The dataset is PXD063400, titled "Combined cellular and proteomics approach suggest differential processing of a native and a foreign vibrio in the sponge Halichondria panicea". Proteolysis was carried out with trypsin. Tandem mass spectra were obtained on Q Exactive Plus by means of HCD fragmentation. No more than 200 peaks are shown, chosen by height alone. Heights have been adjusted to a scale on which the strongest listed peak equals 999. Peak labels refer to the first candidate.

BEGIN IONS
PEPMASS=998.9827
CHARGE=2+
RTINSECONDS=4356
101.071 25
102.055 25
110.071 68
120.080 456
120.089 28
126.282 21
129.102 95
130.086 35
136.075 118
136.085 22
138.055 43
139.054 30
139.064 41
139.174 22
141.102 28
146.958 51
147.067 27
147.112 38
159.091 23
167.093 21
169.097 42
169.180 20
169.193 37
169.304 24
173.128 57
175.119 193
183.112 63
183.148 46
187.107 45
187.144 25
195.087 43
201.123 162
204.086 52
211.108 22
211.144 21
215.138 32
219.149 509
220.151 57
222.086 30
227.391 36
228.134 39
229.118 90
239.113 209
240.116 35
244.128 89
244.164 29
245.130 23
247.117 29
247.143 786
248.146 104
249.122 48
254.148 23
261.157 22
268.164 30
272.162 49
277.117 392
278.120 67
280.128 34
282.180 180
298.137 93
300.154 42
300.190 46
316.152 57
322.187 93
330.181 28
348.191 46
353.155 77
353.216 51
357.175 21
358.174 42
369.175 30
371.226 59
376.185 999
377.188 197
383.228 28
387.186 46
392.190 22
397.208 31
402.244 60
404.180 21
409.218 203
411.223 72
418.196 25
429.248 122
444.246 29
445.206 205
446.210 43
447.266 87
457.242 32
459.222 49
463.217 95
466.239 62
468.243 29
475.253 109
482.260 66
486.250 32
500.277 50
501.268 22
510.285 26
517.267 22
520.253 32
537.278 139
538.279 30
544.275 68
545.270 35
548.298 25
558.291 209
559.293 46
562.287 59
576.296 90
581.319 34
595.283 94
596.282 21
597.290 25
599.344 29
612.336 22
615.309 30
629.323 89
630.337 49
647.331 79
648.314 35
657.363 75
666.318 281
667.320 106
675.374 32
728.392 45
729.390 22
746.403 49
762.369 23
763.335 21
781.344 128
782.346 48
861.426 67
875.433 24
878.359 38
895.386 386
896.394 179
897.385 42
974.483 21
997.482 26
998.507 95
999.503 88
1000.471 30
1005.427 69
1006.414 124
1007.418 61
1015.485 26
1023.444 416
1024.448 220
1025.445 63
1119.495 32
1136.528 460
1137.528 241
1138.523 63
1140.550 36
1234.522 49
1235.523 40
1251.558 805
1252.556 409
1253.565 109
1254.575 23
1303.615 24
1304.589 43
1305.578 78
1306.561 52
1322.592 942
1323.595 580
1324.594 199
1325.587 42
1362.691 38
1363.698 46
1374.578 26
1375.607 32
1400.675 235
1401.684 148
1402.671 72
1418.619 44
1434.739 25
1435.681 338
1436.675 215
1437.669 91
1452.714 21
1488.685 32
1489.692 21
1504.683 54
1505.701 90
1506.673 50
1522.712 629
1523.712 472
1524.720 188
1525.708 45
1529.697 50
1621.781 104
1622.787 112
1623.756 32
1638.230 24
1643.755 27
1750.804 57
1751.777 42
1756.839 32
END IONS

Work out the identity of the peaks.
y1: 175.119
y2: 322.187
y3: 409.218
y4: 537.278
y5: 666.318
y6: 781.344
y7: 895.386
y8: 1023.444
y9: 1136.528
y10: 1251.558
y11: 1322.592
y12: 1435.681
y13: 1522.712
y14: 1621.781
y15: 1750.804
b2: 247.143
b3: 376.185
b4: 475.253
b5: 562.287
b6: 675.374
b7: 746.403
b8: 861.426
y3-NH3: 392.190
y4-NH3: 520.253
y5-H2O: 648.314
y6-H2O: 763.335
y7-NH3: 878.359
y8-H2O: 1005.427
y8-NH3: 1006.414
y9-NH3: 1119.495
y10-NH3: 1234.522
y11-H2O: 1304.589
y11-NH3: 1305.578
y13-H2O: 1504.683
b3-H2O: 358.174
b4-H2O: 457.242
b5-H2O: 544.275
b6-H2O: 657.363
b7-H2O: 728.392
a2: 219.149
a3: 348.191
int. VS-H2O: 169.097
int. SL-CO: 173.128
int. SL-H2O: 183.112
int. VS: 187.107
int. SL: 201.123
int. EV-H2O: 211.108
int. EV: 229.118
int. FE-CO: 249.122
int. SLA-H2O: 254.148
int. SLA: 272.162
int. FE: 277.117
int. VSL-H2O: 282.180
int. EVS-H2O: 298.137
int. LAD: 300.154
int. VSL: 300.190
int. EVS: 316.152
int. DLQ: 357.175
int. VSLA: 371.226
int. SLAD: 387.186
int. FEVS: 463.217
immonium Q: 101.071
immonium E: 102.055
immonium F: 120.080
a2 isotope: 220.151
b2 isotope: 248.146
int. FE isotope: 278.120
b3 isotope: 377.188
y4 isotope: 538.279
y5 isotope: 667.320
b7-H2O isotope: 729.390
y6 isotope: 782.346
y7 isotope: 896.394
y8-NH3 isotope: 1007.418
y8 isotope: 1024.448
y8 2nd isotope: 1025.445
y9 isotope: 1137.528
y9 2nd isotope: 1138.523
y10-NH3 isotope: 1235.523
y10 isotope: 1252.556
y10 2nd isotope: 1253.565
y10 3rd isotope: 1254.575
y11 isotope: 1323.595
y11 2nd isotope: 1324.594
y11 3rd isotope: 1325.587
y12 isotope: 1436.675
y12 2nd isotope: 1437.669
y13 isotope: 1523.712
y13 2nd isotope: 1524.720
y14 isotope: 1622.787

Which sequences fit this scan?
VFEVSLADLQNDEQSFR
Probability: 0.99

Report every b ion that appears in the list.
b2, b3, b4, b5, b6, b7 and b8.

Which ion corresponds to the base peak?
The ion b3 accounts for m/z 376.185: the first 3 residues (VFE), charge 1+.

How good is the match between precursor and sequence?
Error in ppm: -1.5 (calculated m/z 998.9842).